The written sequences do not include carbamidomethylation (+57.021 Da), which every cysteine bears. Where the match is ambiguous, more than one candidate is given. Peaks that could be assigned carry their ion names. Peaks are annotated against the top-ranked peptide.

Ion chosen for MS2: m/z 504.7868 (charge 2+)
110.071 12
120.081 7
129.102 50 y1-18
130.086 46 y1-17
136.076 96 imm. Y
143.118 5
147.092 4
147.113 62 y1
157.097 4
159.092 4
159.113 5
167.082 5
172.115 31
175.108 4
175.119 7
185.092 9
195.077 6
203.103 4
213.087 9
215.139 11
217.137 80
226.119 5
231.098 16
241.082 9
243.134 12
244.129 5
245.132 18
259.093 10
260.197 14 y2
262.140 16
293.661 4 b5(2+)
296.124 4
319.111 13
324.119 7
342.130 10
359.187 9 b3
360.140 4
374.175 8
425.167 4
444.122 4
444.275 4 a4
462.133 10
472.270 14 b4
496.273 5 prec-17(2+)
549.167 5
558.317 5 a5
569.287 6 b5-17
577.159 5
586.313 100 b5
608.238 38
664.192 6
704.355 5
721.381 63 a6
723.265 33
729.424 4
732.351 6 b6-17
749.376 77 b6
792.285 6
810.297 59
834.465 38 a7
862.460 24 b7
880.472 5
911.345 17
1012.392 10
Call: RAMLNYLK
Chance of being right: 95%
Elemental formula: C45H77N13O11S; Matched intensity: 53%; Protein's organism: Dehalobacter restrictus

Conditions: Organism: Dehalobacter restrictus. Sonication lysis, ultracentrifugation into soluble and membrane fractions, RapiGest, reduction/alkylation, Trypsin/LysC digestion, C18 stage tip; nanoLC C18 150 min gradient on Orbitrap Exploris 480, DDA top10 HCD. The sample was digested using trypsin. Recorded with HCD fragmentation (instrument: Orbitrap Exploris 480).